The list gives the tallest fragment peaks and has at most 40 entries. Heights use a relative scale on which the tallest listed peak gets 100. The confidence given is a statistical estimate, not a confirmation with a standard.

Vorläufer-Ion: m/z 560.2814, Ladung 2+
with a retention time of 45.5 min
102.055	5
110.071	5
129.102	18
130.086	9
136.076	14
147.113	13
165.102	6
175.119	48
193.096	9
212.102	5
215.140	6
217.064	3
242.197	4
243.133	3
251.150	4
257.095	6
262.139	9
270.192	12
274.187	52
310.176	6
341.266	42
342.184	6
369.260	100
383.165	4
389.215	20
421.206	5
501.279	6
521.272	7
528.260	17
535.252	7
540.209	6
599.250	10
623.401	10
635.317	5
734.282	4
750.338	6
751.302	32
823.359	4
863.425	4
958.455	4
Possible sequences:
1. RLVPNC(+47.98)DVR	high, 90%
Modifications: trioxidation on C6
Elemental formula: C44H78N16O16S
Theoretical neutral mass: 1118.5502 Da
Precursor error: -1.8 ppm
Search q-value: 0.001
Protein match: Hexokinase HKDC1 (Hkdc1, Q91W97)
Location: 433-441
Taxon: Mus musculus
Order taken from the database: R1-L2, P4-N5
Ion assignments:
175.119  y1
212.102  internal PN
242.197  a2
270.192  b2
274.187  y2
341.266  a3
369.260  b3
389.215  y3
540.209  y4
734.282  y6-NH3
751.302  y6

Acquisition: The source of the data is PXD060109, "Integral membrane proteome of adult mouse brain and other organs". The material is from Mus musculus. Experimental condition: genotype: wild type; material: intestine; extract: integral membrane fraction (carbonate-extracted); time: adult. Protease for the digest: trypsin.